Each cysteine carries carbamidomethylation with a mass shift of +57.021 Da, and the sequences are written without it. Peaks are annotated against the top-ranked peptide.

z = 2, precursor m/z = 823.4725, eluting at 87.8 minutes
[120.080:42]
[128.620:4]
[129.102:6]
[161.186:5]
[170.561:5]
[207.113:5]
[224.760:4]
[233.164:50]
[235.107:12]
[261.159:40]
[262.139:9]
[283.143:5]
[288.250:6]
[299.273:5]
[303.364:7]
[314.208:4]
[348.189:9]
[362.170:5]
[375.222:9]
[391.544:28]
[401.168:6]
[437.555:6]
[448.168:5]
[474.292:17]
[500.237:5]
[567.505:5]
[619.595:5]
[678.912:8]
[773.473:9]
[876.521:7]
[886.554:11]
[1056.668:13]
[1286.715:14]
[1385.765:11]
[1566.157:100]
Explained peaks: 120.080 = Imm-F, 129.102 = y1-H2O, 233.164 = a2, 261.159 = b2, 262.139 = y2, 314.208 = LLS internal, 362.170 = FVD internal, 375.222 = y3, 401.168 = DDGL internal, 474.292 = y4, 773.473 = y7, 886.554 = y8, 1056.668 = y10, 1286.715 = y12
Best candidate: IFVDDGLLSLVVLDK
Probability: 0.99
Calculated monoisotopic mass: 1644.9338 Da
Matched intensity: 48%
Cleavages seen: 8 of 14
Protein: Pyruvate kinase (A0A3Q0KH21)
Protein positions: 186-200
Order taken from the database: I1-F2, G6-L7, S9-V11, D14-K15

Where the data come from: Species sampled: Schistosoma mansoni. Conditions of this sample: material: esophageal fragment of adult worm; time: adult, 45 days after mouse infection. Protease for the digest: trypsin. Run on Q Exactive HF.